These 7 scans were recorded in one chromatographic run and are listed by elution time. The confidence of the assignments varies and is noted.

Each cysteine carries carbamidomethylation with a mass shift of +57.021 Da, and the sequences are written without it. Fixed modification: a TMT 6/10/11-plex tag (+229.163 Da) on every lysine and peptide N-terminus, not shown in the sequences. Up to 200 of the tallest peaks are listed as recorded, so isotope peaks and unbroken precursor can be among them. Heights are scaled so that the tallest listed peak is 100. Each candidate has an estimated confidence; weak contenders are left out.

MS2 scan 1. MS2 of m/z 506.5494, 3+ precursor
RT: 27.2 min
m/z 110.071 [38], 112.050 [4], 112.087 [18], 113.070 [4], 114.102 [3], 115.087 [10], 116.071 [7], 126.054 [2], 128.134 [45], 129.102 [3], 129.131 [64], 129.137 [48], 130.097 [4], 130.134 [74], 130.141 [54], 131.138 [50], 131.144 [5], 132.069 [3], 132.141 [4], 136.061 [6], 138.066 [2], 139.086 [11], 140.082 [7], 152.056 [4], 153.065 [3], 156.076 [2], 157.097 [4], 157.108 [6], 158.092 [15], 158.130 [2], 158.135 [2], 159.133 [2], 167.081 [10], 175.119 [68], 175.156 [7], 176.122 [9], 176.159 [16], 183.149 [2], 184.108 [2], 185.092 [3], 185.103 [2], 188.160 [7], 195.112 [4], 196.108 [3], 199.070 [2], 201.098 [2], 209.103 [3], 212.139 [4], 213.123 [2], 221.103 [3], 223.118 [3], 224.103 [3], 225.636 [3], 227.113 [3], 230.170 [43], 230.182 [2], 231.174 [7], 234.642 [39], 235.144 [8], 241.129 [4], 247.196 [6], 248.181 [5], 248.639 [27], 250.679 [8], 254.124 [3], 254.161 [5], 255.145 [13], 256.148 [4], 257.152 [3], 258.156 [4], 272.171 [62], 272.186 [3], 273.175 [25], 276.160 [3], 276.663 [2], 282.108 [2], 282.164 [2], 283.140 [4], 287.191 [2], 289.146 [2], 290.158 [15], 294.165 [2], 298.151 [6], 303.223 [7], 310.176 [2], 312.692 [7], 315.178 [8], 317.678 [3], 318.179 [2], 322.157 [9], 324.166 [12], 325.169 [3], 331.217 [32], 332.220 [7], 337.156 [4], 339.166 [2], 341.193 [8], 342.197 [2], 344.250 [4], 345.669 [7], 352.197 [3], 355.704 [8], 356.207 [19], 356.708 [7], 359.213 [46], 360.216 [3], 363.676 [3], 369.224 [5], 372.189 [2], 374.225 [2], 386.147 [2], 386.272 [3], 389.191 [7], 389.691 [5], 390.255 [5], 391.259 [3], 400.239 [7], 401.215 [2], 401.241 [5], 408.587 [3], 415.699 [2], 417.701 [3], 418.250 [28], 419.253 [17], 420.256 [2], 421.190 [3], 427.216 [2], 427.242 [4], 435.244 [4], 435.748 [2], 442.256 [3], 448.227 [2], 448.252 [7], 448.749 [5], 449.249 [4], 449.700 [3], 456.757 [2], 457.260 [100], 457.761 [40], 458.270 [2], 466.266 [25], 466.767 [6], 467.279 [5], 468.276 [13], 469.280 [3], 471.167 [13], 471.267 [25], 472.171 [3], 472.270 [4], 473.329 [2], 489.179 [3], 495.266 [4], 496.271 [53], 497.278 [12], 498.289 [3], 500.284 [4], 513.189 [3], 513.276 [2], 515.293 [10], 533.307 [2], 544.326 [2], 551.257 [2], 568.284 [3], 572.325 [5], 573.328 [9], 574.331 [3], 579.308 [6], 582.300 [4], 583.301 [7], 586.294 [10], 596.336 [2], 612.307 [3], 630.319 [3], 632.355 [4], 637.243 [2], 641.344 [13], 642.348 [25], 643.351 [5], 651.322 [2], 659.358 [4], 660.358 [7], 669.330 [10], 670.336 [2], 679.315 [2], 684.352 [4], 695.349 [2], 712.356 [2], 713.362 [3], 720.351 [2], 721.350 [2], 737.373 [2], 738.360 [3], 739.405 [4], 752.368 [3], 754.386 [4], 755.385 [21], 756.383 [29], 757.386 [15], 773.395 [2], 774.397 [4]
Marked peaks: 175.12: y1 +R, 359.21: b1 +E, 496.27: b2 +H, 248.64: b2^2, 322.16: b3^2 +M[+15.9949], 157.11: y1-18, 158.09: y1-17, 258.16: y2-98, 458.27: y4-98, 515.29: y5-98, 630.32: y6-98, 579.31: b3-64, 331.22: a1, 468.28: a2, 110.07: immonium H, 112.09: immonium R-17, 230.17: whole tag, 128.13: reporter ion, 129.13: reporter ion, 129.14: reporter ion, 130.13: reporter ion, 130.14: reporter ion, 131.14: reporter ion, 131.14: reporter ion, 132.14: reporter ion iso1, 176.12: y1 iso1, 231.17: whole tag iso1, 332.22: a1 iso1, 360.22: b1 iso1, 469.28: a2 iso1, 497.28: b2 iso1
Peptide: EHM[+15.9949]M[+15.9949]DGVTT[+79.9663]R
Confidence in the match: long shot
Not ruled out: none close

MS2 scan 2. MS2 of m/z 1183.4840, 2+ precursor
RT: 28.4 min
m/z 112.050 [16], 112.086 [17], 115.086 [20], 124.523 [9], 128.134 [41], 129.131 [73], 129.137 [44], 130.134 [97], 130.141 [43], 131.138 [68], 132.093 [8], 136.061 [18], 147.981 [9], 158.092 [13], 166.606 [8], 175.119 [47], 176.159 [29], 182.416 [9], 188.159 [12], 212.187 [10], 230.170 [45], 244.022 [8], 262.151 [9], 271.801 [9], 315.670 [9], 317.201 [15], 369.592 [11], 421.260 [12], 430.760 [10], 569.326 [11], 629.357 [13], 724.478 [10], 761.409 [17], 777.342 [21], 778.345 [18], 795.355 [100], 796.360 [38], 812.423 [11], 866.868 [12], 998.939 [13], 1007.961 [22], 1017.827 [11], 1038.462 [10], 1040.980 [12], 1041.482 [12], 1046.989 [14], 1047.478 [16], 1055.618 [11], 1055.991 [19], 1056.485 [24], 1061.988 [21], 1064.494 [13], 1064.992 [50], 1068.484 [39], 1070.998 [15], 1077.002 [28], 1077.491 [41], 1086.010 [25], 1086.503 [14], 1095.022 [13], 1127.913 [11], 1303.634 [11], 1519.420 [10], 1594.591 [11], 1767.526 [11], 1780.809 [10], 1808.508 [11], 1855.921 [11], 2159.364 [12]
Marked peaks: 175.12: y1 +R, 262.15: y2 +S, 795.36: y9, 317.20: b1 +S, 761.41: b6, 158.09: y1-17, 777.34: y9-18, 629.36: b4-18, 112.09: immonium R-17, 230.17: whole tag, 128.13: reporter ion, 129.13: reporter ion, 129.14: reporter ion, 130.13: reporter ion, 130.14: reporter ion, 131.14: reporter ion, 778.35: y9-18 iso1, 796.36: y9 iso1
Peptide: SSSRGGS[+79.9663]REY[+79.9663]DTGGGSSSSR
Confidence in the match: long shot
Not ruled out: SS[+79.9663]SRGGSREY[+79.9663]DTGGGSSSSR - long shot; SSS[+79.9663]RGGSREY[+79.9663]DTGGGSSSSR - long shot; SS[+79.9663]SRGGS[+79.9663]REYDTGGGSSSSR - long shot
The peaks do not settle the modification site.

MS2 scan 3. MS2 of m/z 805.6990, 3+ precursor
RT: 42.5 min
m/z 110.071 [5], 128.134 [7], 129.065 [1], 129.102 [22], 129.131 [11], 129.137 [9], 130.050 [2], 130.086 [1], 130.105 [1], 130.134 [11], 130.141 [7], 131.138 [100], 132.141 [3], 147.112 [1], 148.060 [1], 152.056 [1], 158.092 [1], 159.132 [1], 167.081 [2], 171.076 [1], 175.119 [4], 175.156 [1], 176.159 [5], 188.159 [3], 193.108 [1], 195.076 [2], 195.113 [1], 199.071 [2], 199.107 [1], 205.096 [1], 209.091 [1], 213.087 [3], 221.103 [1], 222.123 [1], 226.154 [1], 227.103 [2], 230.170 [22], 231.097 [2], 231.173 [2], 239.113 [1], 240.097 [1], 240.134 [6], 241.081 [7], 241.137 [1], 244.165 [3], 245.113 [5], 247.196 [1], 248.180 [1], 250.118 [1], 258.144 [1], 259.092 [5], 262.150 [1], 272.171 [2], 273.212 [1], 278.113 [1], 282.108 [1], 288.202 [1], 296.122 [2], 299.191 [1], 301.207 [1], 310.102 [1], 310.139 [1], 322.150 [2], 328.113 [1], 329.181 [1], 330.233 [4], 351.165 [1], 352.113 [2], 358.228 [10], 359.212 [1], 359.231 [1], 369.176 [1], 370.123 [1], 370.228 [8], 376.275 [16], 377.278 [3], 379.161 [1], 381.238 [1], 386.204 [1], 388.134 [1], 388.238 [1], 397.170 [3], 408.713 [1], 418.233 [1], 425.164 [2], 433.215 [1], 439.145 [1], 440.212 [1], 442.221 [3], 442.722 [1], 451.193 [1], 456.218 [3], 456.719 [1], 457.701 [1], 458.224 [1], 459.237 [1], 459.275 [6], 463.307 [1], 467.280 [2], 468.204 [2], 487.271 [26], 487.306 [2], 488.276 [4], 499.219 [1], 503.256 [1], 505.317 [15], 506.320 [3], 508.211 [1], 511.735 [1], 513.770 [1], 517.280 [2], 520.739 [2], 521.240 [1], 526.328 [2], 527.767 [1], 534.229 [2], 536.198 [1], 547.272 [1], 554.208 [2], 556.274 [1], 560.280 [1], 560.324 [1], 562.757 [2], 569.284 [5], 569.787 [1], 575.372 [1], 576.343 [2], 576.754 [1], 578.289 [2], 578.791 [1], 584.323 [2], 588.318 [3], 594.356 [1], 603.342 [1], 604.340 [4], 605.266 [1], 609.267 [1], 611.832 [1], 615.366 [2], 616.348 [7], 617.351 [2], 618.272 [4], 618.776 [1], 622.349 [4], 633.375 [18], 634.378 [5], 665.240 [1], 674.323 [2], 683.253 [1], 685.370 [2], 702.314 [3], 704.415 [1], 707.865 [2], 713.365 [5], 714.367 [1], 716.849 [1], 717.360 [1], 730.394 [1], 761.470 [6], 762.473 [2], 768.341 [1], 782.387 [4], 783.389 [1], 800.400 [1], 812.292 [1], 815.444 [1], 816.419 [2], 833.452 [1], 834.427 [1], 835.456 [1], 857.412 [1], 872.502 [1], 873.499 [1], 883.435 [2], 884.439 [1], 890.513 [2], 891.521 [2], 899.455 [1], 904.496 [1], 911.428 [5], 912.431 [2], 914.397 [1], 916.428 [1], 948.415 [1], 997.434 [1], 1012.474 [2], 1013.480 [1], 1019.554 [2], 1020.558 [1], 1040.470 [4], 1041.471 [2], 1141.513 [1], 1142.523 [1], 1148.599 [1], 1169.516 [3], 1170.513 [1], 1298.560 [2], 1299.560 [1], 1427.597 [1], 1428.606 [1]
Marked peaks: none
Peptide: unassigned

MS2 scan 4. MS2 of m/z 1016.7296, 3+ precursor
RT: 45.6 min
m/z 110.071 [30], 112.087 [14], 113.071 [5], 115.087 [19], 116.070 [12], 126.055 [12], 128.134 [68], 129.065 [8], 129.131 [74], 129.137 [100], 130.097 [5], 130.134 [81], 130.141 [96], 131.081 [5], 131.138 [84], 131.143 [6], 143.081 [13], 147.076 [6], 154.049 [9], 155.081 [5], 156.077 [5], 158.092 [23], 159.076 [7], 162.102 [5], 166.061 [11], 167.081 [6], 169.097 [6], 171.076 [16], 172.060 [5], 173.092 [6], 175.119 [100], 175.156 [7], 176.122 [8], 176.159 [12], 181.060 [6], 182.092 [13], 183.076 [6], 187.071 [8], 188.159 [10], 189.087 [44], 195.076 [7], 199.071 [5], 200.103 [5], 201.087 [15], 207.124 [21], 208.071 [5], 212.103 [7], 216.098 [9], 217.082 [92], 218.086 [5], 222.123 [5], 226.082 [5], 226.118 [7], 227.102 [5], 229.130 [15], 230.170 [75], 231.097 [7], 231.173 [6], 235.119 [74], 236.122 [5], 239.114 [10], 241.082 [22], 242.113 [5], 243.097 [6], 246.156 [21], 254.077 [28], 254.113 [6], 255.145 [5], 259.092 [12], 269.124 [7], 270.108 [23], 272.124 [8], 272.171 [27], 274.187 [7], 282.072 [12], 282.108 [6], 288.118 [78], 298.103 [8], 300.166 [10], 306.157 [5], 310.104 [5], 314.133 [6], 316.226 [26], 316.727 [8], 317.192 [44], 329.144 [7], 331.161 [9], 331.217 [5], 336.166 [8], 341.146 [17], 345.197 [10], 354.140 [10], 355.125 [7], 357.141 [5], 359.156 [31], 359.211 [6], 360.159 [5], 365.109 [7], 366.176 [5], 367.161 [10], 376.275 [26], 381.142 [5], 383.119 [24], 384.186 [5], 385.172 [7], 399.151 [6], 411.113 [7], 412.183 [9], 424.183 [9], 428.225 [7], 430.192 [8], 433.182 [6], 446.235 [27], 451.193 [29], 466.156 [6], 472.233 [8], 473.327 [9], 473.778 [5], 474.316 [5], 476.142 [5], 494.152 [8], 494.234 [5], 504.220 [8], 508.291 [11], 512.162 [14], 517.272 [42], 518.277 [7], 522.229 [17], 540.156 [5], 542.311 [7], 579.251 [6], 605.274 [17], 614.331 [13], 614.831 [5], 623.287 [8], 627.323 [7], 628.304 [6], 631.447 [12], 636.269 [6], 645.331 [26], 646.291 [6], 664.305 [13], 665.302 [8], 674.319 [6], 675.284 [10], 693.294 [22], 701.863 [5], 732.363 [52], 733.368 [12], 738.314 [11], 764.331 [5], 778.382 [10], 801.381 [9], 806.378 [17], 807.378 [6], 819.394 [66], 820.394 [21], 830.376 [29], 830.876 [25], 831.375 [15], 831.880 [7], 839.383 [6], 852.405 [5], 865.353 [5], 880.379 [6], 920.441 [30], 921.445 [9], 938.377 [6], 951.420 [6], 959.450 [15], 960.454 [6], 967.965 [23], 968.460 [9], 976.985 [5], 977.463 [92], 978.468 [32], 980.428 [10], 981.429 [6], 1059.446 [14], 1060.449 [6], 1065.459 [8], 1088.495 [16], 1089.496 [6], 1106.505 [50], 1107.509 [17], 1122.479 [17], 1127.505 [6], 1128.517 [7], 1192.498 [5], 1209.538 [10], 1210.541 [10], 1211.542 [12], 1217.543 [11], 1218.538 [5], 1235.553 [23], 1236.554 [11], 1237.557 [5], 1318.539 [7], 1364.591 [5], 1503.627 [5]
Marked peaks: none
Peptide: not identified

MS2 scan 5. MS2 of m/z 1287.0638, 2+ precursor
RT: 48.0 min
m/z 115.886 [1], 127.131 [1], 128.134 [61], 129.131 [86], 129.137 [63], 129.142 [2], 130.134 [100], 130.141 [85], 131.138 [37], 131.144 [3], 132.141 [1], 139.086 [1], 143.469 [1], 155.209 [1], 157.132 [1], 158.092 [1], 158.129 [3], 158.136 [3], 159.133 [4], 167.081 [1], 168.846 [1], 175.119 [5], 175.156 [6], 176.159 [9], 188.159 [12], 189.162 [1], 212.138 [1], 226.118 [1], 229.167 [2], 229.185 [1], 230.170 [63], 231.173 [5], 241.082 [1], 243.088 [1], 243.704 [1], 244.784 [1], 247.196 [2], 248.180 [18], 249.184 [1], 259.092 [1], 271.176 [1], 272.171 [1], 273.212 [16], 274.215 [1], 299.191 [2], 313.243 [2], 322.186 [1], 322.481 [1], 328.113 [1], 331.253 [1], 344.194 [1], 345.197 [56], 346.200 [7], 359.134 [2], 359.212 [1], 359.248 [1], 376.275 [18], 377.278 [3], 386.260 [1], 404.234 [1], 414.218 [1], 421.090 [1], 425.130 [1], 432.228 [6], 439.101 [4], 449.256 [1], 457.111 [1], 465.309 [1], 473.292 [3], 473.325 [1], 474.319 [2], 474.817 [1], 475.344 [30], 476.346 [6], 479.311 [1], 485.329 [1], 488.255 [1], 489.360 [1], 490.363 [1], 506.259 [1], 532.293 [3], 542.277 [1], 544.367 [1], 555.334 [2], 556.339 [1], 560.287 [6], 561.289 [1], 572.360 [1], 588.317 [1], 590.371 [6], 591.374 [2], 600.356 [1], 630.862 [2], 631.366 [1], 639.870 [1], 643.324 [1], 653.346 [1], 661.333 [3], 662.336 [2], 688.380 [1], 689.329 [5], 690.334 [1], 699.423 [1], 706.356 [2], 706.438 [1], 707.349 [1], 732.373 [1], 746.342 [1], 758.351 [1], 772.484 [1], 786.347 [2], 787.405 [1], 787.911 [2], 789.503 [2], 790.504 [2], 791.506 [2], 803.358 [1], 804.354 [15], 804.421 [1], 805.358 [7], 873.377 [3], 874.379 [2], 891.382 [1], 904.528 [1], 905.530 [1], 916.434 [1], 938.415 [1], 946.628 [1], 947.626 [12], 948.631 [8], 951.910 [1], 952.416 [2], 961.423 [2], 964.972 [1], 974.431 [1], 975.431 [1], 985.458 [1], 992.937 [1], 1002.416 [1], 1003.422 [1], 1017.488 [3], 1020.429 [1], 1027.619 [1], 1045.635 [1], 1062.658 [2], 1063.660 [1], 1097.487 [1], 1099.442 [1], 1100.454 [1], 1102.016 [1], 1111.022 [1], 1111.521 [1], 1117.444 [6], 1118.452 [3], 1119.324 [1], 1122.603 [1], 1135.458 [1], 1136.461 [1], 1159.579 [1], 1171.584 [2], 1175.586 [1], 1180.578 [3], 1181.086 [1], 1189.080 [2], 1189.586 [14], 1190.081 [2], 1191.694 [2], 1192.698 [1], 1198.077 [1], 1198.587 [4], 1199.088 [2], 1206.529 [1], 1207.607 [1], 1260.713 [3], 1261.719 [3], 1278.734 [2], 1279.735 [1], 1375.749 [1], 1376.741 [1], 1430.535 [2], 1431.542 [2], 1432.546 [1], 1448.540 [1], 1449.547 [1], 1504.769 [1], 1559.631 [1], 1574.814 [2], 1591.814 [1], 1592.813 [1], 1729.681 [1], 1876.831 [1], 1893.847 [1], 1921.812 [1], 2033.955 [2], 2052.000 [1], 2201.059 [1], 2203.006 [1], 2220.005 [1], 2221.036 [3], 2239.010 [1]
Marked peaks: none
Peptide: not identified

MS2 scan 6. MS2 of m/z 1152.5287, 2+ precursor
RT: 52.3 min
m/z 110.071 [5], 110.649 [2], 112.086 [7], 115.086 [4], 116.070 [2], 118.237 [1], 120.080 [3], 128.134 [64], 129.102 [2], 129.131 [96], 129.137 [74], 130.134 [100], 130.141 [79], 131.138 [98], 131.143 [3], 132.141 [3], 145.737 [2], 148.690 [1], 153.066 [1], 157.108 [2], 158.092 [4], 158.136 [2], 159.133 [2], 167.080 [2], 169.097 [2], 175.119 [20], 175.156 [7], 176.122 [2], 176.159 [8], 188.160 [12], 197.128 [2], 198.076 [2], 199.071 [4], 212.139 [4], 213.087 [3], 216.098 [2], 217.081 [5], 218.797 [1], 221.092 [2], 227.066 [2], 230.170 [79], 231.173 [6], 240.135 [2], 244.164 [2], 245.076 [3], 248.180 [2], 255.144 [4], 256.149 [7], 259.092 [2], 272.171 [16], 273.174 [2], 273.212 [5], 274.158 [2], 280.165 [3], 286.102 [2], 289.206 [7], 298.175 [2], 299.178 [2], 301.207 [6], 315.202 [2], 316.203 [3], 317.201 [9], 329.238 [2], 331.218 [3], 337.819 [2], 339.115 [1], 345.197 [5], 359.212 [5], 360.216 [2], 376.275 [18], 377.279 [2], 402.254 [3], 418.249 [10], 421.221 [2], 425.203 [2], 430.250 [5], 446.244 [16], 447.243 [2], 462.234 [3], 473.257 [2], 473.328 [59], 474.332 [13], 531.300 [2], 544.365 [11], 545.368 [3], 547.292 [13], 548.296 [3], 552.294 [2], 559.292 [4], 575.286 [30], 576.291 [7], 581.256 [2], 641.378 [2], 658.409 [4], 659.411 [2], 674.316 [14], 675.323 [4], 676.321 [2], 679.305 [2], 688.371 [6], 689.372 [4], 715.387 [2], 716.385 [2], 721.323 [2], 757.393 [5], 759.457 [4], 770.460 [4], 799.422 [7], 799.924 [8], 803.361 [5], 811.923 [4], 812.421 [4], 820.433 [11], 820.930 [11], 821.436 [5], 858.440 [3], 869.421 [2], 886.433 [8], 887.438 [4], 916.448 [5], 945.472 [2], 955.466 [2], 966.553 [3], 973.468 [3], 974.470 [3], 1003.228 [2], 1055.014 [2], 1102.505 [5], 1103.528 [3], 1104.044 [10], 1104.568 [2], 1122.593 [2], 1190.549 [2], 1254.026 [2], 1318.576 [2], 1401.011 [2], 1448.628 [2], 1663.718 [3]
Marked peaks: 376.28: y1 +K, 473.33: y2 +P, 544.37: y3 +A, 658.41: y4 +N, 759.46: y5 +T, 1104.57: y8 +SEE, 317.20: b1 +S, 446.24: b2 +E, 575.29: b3 +E, 688.37: b4 +I, 641.38: y4-17, 757.39: b5-98, 886.43: b6-98, 973.47: b7-98, 1102.51: b8-98, 1318.58: b10-98, 289.21: a1, 418.25: a2, 547.29: a3, 230.17: whole tag, 128.13: reporter ion, 129.13: reporter ion, 129.14: reporter ion, 130.13: reporter ion, 130.14: reporter ion, 131.14: reporter ion, 131.14: reporter ion, 132.14: reporter ion iso1, 231.17: whole tag iso1, 377.28: y1 iso1, 447.24: b2 iso1, 474.33: y2 iso1, 545.37: y3 iso1, 548.30: a3 iso1, 576.29: b3 iso1, 659.41: y4 iso1, 689.37: b4 iso1, 887.44: b6-98 iso1, 974.47: b7-98 iso1
Peptide: SEEIS[+79.9663]ESESEETNAPK
Confidence in the match: likely
Not ruled out: SEEISES[+79.9663]ESEETNAPK - long shot
The peaks do not settle the modification site.
From protein: Atrophin-1 (ATN1, P54259)

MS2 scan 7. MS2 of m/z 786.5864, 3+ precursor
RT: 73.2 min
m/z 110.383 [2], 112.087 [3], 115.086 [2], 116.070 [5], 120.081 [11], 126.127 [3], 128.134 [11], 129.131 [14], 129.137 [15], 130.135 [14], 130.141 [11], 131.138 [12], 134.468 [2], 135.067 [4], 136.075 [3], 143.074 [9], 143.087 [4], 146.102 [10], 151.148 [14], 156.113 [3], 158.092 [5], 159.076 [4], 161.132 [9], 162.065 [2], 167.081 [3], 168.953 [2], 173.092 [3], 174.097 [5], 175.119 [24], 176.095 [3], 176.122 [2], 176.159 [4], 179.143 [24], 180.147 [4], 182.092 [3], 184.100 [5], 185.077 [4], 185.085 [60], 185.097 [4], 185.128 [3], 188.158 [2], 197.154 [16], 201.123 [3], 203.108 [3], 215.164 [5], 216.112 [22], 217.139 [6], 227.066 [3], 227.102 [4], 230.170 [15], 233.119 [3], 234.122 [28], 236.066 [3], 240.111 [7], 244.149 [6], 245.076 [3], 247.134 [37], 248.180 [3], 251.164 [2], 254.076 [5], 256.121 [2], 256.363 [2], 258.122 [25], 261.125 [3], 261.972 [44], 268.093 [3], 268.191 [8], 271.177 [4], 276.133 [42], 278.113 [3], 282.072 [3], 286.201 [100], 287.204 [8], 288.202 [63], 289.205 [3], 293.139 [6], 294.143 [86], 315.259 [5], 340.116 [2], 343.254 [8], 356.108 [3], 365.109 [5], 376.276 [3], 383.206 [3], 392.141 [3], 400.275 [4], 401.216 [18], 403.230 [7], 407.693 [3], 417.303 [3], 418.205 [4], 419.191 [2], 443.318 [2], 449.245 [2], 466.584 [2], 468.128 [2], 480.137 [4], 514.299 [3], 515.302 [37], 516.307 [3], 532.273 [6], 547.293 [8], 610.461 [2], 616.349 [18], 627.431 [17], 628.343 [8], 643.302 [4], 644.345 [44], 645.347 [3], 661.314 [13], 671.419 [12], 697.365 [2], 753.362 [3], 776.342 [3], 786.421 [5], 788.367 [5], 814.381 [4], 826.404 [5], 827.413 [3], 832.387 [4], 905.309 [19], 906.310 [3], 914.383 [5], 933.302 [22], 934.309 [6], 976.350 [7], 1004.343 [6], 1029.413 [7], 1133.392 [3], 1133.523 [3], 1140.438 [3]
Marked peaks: none
Peptide: unidentified

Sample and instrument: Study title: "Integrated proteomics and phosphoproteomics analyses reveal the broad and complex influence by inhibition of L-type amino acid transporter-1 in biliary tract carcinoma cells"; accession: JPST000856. The origin of the sample is Homo sapiens. Digestion protease: trypsin. Mass spectrometer: Q Exactive.